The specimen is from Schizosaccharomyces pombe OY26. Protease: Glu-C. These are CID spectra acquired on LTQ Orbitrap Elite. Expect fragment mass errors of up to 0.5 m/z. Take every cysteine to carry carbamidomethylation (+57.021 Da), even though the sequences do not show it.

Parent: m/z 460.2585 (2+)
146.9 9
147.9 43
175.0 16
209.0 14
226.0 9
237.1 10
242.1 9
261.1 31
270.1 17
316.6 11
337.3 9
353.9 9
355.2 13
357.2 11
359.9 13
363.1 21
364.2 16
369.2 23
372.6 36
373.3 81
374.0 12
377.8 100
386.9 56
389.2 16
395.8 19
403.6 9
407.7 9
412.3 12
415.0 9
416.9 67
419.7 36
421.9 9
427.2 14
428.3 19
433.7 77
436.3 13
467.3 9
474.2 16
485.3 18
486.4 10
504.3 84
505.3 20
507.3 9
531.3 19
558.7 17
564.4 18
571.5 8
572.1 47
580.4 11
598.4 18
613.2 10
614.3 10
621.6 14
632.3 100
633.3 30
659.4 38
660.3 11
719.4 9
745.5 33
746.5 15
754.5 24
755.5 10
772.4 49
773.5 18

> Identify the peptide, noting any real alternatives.
#1 SSLKDKLE (0.99)

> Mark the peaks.
147.9 -> y(1), 175.0 -> b(2), 261.1 -> y(2), 270.1 -> b(3)-H2O, 373.3 -> y(6)++, 386.9 -> b(7)++, 389.2 -> y(3), 416.9 -> y(7)++, 504.3 -> y(4), 505.3 -> y(4) isotope, 531.3 -> b(5), 632.3 -> y(5), 633.3 -> y(5) isotope, 659.4 -> b(6), 660.3 -> b(6) isotope, 745.5 -> y(6), 746.5 -> y(6) isotope, 754.5 -> b(7)-H2O, 755.5 -> b(7)-H2O isotope, 772.4 -> b(7), 773.5 -> b(7) isotope

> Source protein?
Carbamoyl phosphate synthase arginine-specific large chain, mitochondrial (arg4, O94313), residues 801 to 808.

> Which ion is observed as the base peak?
The peak at m/z 632.3 comes from y(5), that is, the last 5 residues (KDKLE), charge 1+.

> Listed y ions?
y1, y2, y3, y4, y5, y6 and y7.